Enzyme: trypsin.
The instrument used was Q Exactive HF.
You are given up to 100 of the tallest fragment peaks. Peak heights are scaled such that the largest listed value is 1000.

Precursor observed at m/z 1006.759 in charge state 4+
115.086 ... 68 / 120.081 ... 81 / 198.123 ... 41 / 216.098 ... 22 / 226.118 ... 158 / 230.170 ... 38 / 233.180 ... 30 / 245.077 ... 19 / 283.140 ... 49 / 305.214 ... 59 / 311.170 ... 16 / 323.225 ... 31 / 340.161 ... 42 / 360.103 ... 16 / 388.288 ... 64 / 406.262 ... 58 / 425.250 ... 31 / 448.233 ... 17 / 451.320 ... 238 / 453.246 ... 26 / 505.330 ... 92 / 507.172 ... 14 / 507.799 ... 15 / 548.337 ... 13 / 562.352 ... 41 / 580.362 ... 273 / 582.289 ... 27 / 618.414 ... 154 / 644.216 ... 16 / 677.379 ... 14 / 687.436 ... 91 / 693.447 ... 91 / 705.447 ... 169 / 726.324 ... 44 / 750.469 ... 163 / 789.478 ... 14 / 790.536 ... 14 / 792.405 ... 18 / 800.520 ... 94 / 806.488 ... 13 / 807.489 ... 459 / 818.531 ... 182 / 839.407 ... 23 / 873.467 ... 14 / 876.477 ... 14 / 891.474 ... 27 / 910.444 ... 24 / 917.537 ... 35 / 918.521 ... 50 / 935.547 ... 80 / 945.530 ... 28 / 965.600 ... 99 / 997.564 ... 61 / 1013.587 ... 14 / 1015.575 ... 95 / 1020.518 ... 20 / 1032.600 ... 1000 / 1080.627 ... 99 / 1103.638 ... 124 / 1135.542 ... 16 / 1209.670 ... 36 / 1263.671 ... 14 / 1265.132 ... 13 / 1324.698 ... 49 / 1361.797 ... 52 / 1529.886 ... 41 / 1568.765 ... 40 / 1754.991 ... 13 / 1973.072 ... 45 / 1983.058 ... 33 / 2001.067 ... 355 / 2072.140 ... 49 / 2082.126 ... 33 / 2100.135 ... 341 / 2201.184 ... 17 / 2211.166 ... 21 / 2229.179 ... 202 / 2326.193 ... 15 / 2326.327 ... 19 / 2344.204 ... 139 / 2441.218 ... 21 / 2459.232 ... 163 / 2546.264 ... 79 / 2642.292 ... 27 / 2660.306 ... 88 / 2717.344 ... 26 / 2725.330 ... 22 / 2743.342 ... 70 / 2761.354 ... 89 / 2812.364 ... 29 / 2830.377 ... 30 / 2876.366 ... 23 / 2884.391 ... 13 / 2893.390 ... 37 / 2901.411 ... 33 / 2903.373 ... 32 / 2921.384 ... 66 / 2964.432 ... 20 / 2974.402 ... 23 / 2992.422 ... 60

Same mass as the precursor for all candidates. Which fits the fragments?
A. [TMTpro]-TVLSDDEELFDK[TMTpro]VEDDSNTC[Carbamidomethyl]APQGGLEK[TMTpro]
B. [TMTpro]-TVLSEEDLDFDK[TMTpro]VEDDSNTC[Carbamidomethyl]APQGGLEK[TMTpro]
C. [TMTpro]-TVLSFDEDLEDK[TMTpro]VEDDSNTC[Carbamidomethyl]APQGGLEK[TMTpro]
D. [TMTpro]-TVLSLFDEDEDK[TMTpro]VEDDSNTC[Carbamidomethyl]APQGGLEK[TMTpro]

D fits best.

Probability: 0.99
Marked peaks: 451.32: y1 +K[TMTpro], 580.36: y2 +E, 693.45: y3 +L, 750.47: y4 +G, 807.49: y5 +G, 935.55: y6 +Q, 1032.60: y7 +P, 1103.64: y8 +A, 1263.67: y9 +C[Carbamidomethyl], 406.26: b1 +[TMTpro]-T, 505.33: b2 +V, 618.41: b3 +L, 705.45: b4 +S, 818.53: b5 +L, 965.60: b6 +F, 1080.63: b7 +D, 1209.67: b8 +E, 1324.70: b9 +D, 1568.77: b11 +ED, 2001.07: b12 +K[TMTpro], 2100.14: b13 +V, 2229.18: b14 +E, 2344.20: b15 +D, 2459.23: b16 +D, 2546.26: b17 +S, 2660.31: b18 +N, 2761.35: b19 +T, 2921.38: b20 +C[Carbamidomethyl], 2992.42: b21 +A, 562.35: y2-H2O, 789.48: y5-H2O, 917.54: y6-H2O, 918.52: y6-NH3, 1015.58: y7-NH3, 507.80: y7-H2O++, 687.44: b4-H2O, 800.52: b5-H2O, 1983.06: b12-H2O, 2082.13: b13-H2O, 2211.17: b14-H2O, 2326.19: b15-H2O, 2441.22: b16-H2O, 1265.13: b17-NH3++, 2642.29: b18-H2O, 2743.34: b19-H2O, 2903.37: b20-H2O, 2974.40: b21-H2O, 790.54: a5, 1973.07: a12, 2072.14: a13, 2201.18: a14, 2893.39: a20, 2964.43: a21, 198.12: internal PQ-CO, 216.10: internal NT, 226.12: internal PQ, 245.08: internal DE, 283.14: internal PQG, 340.16: internal PQGG, 360.10: internal DED, 453.25: internal PQGGL, 507.17: internal FDED, 548.34: internal DK[TMTpro], 582.29: internal PQGGLE, 677.38: internal EDK[TMTpro], 792.41: internal DEDK[TMTpro], 120.08: F immonium, 305.21: tag ion